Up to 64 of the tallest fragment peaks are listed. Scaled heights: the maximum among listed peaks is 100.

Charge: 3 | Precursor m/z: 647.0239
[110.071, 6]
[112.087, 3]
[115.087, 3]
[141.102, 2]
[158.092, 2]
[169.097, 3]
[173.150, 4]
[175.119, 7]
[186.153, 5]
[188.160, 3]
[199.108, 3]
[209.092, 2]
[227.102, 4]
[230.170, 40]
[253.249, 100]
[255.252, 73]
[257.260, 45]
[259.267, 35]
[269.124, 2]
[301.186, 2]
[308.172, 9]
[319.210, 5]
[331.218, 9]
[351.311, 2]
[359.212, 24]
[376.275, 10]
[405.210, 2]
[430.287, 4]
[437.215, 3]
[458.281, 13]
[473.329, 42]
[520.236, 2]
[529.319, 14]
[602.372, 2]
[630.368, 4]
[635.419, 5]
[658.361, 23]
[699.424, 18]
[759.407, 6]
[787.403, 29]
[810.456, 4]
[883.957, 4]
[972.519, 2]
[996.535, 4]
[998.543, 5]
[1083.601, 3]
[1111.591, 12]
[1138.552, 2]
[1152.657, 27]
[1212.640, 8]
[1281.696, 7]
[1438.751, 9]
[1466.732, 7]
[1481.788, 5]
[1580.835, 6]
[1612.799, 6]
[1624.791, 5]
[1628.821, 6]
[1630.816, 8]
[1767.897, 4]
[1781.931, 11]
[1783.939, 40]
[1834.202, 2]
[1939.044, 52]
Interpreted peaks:
* 376.275 = y1+
* 473.329 = y2+
* 602.372 = y3+
* 699.424 = y4+
* 1152.657 = y8+
* 1281.696 = y9+
* 1481.788 = y11+
* 1580.835 = y12+
* 359.212 = b1+
* 458.281 = b2+
* 529.319 = b3+
* 658.361 = b4+
* 787.403 = b5+
* 1111.591 = b8+
* 1466.732 = b11+
* 810.456 = y5-H2O+
* 331.218 = a1+
* 430.287 = a2+
* 630.368 = a4+
* 759.407 = a5+
* 1083.601 = a8+
* 1939.044 = prec+
* 112.087 = imm R-NH3
* 230.170 = tag ion
Candidate: [+229.1629]-EVAEEPAREPEPK[+229.1629] (confidence 99%)
PTMs: a TMT 6/10/11-plex tag on the N-terminus and a TMT 6/10/11-plex tag on K13 | Mass error: +1.8 ppm | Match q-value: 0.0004 | Taxon: Pisum sativum | Order taken from the database: P6-R8

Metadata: The sample was obtained from Lathyrus oleraceus subsp. oleraceus. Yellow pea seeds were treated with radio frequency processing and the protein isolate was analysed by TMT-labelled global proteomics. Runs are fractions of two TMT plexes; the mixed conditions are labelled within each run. The sample: material: seed protein isolate. The proteins were cleaved with trypsin. Which instrument? Q Exactive.